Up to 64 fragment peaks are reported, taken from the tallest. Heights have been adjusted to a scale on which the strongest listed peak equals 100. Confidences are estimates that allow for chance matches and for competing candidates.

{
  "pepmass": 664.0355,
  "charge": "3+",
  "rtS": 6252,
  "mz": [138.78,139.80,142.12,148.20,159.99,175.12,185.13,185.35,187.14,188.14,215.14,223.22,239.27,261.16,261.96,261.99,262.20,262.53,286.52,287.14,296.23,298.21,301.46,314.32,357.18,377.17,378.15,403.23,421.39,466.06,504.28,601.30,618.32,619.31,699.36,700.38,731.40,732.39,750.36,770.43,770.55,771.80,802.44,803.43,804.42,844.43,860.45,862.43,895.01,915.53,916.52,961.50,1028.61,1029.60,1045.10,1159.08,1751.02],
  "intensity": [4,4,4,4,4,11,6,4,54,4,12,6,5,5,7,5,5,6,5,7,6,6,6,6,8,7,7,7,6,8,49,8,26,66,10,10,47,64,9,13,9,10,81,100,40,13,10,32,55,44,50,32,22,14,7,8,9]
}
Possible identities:
  TIQEVAGYVLIALN[Deamidated]TVER (prob. 65%)
  TIQEVAGYVLIALNTVER at M+1 (prob. 35%)
A deamidated peptide is hard to tell from a heavier isotope of the unmodified one.
Species: Homo sapiens
Peaks accounted for for the leading candidate:
y1: 175.12
y3: 403.23
y4: 504.28
y5: 619.31
y6: 732.39
y7: 803.43
y8: 916.52
y9: 1029.60
b2: 215.14
b7: 699.36
b8: 862.43
b9: 961.50
y2-NH3: 287.14
y5-H2O: 601.30
b8-H2O: 844.43
a2: 187.14
int. IA: 185.13
int. LIA: 298.21
int. QEV: 357.18

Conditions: Material from Homo sapiens was analysed. EGFR immunoprecipitation from cell lysates, digestion, LC-MS/MS on a Q Exactive for phosphorylation, ubiquitination and interactor analysis. Sample conditions: material: cells; genotype: wild type EGFR; treatment: EGF; extract: EGFR immunoprecipitate; method: AP-MS, Q Exactive. The peptides result from digestion with trypsin. The data were collected using HCD fragmentation.